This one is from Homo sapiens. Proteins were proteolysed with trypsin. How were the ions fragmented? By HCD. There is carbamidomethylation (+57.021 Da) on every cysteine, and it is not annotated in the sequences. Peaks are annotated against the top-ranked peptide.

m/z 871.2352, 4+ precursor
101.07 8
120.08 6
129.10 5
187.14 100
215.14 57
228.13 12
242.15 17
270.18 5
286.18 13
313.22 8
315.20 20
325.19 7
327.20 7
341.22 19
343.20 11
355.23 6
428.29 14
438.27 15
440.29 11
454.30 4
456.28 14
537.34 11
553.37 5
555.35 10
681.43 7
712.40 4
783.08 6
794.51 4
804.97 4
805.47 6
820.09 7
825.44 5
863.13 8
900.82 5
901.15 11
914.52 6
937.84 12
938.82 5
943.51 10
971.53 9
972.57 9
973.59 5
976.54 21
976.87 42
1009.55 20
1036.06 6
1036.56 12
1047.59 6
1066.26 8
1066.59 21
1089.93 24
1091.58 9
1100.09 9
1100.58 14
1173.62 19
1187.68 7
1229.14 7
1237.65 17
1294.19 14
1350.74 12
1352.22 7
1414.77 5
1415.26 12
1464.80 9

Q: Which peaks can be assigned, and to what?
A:
- y3, 315.20
- y4, 428.29
- y8^2+, 438.27
- y11, 1187.68
- y13^2+, 712.40
- y15^2+, 804.97
- y18^2+, 971.53
- y19^2+, 1036.06
- y20^2+, 1100.09
- y21^2+, 1173.62
- y22^2+, 1237.65
- y22^3+, 825.44
- y23^2+, 1294.19
- y23^3+, 863.13
- y24^2+, 1350.74
- y24^3+, 900.82
- y25^2+, 1414.77
- y25^3+, 943.51
- y26^3+, 976.54
- y27^3+, 1009.55
- y29^3+, 1066.26
- y30^3+, 1089.93
- b2, 215.14
- b3, 286.18
- b4, 343.20
- b5, 456.28
- b6, 555.35
- y1-18, 129.10
- y5-17^2+, 270.18
- y20-17^2+, 1091.58
- y22-17^2+, 1229.14
- b4-18, 325.19
- b6-18, 537.34
- a2, 187.14
- VQ internal, 228.13
- QL internal, 242.15
- VVQ internal, 327.20
- VQL internal, 341.22
- QLL internal, 355.23
- LVVQ internal, 440.29
- VQLL internal, 454.30
- imm. Q, 101.07
- imm. F, 120.08
- y15^2+ isotope, 805.47
- y24^3+ isotope, 901.15
- y26^3+ isotope, 976.87
- y19^2+ isotope, 1036.56
- y29^3+ isotope, 1066.59
- y20^2+ isotope, 1100.58
- y25^2+ isotope, 1415.26

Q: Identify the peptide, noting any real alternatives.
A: TLAGLVVQLLQFQEDAFGKHVTNPAFTKLPAK
Chance of being right: 99%

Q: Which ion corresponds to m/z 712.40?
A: The signal at m/z 712.40 corresponds to y13^2+, namely the last 13 residues (HVTNPAFTKLPAK), charge 2+.

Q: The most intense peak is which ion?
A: mz=187.14; ion=a2; description=the first 2 residues (TL), charge 1+, minus CO

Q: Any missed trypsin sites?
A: The peptide has 2, after K19 and K28.

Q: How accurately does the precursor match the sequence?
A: The calculated m/z comes out at 871.2356, for an error of -0.5 ppm.